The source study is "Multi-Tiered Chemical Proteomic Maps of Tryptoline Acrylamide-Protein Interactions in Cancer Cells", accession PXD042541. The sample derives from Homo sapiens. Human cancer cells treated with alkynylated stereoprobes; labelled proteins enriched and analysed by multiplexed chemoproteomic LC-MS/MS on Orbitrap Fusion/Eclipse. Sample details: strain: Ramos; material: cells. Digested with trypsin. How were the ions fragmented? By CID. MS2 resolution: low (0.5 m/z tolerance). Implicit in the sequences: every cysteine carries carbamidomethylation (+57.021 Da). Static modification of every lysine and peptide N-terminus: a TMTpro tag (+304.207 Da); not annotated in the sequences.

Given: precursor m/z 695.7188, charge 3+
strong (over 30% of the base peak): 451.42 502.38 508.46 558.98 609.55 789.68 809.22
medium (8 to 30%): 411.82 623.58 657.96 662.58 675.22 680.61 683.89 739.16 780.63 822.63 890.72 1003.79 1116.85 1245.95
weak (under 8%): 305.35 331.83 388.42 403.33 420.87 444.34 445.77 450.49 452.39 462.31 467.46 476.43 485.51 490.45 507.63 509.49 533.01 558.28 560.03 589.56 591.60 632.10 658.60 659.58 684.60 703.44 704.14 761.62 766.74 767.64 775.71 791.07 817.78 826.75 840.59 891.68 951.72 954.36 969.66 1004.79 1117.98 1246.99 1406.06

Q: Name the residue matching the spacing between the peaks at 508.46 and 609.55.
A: Here the gap is 101.09, a match for threonine (T) with its residue mass of 101.05.

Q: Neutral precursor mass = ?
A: 2084.135 Da, the result of (m/z minus 1.00728) times 3.

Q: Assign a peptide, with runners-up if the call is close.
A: VDLEELIECATGK
P(correct): 99%

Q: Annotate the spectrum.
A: 305.35 [y3 2+] | 420.87 [y5 2+] | 451.42 [y1] | 452.39 [y1 isotope] | 485.51 [y6 2+] | 490.45 [y2-H2O] | 502.38 [b6 2+] | 508.46 [y2] | 509.49 [y2 isotope] | 558.98 [b7 2+] | 591.60 [y3-H2O] | 609.55 [y3] | 623.58 [b8 2+] | 662.58 [y4-H2O] | 680.61 [y4] | 739.16 [b10 2+] | 761.62 [b4] | 780.63 [b11-H2O 2+] | 789.68 [b11 2+] | 809.22 [b12-H2O 2+] | 822.63 [y5-H2O] | 840.59 [y5] | 890.72 [b5] | 891.68 [b5 isotope] | 969.66 [y6] | 1003.79 [b6] | 1004.79 [b6 isotope] | 1116.85 [b7] | 1117.98 [b7 isotope] | 1245.95 [b8] | 1246.99 [b8 isotope] | 1406.06 [b9]